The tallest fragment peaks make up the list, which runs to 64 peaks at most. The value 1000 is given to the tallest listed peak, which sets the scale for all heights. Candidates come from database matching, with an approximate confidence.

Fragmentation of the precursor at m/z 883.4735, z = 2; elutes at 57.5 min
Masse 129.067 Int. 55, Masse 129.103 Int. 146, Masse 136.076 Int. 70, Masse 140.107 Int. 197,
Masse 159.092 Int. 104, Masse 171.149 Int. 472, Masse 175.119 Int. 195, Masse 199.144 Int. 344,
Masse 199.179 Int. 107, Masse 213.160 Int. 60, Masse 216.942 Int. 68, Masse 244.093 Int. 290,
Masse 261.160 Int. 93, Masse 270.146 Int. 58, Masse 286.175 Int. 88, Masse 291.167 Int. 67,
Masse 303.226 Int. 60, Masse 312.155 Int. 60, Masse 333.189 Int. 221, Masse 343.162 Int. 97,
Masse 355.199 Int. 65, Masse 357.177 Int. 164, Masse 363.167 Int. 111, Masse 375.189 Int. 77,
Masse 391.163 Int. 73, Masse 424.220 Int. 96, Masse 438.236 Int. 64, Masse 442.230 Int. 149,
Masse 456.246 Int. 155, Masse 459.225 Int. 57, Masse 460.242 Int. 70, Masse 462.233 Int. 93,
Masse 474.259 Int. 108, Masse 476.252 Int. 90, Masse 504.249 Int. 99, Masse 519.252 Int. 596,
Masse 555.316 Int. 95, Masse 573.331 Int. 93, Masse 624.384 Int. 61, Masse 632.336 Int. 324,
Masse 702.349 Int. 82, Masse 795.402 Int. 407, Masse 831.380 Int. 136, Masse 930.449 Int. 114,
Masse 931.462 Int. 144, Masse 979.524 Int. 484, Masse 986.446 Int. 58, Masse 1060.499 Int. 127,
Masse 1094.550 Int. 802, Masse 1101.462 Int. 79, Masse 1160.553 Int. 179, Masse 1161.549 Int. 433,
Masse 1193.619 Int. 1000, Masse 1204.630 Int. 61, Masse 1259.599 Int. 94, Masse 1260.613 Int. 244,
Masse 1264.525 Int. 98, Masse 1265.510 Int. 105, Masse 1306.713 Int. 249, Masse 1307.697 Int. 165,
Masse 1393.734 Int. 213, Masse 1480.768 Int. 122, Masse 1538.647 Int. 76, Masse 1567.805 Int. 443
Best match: VVSSSIVDK(prop)YIGESAR (very likely)
Modifications: propionylation on K9 | Theoretical neutral mass: 1764.9258 Da | Precursor error: +3.8 ppm | Intensity explained: 59% | Backbone bonds with an ion: 13 of 15 | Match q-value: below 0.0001
Peak annotations: 175.119 (y1), 333.189 (y3), 462.233 (y4), 519.252 (y5), 632.336 (y6), 795.402 (y7), 979.524 (y8), 1094.550 (y9), 1193.619 (y10), 1306.713 (y11), 1393.734 (y12), 1480.768 (y13), 1567.805 (y14), 199.144 (b2), 286.175 (b3), 460.242 (b5), 573.331 (b6), 355.199 (b4-H2O), 442.230 (b5-H2O), 555.316 (b6-H2O), 171.149 (a2), 213.160 (internal IV), 375.189 (internal SSSI), 136.076 (imm(Y))

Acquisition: The sample derives from Homo sapiens. Recorded for this sample: strain: U2OS; material: cells (histone gel bands from total extract). Peptides were produced with trypsin as the protease. MS2 spectra: HCD, acquired on Q Exactive HF.